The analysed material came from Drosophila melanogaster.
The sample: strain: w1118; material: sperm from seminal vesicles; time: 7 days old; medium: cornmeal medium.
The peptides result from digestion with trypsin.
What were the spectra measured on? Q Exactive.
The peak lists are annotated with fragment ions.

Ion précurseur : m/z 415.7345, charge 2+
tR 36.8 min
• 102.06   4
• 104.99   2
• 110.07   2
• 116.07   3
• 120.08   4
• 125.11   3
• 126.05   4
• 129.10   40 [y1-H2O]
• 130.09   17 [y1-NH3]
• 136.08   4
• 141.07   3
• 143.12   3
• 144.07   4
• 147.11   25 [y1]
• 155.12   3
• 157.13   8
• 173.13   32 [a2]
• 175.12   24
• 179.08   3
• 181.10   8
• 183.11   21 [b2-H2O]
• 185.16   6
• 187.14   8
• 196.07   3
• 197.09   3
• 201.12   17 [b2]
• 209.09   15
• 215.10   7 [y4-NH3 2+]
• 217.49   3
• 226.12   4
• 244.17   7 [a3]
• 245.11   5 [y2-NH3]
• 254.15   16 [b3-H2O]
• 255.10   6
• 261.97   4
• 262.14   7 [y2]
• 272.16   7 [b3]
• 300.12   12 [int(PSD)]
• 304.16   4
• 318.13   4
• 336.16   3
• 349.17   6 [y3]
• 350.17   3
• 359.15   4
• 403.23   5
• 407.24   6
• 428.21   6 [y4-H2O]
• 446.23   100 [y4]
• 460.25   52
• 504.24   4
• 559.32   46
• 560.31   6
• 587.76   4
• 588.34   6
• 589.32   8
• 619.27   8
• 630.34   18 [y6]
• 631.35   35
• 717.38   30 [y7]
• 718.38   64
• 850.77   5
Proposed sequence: LSALPSDK
Confidence: 99%
Also possible: none
Chemical formula: C36H63N9O13 | Monoisotopic mass: 829.4545 Da | Intensity explained: 48% | Backbone bonds with an ion: 7 of 7 | Stretches of unproven order: none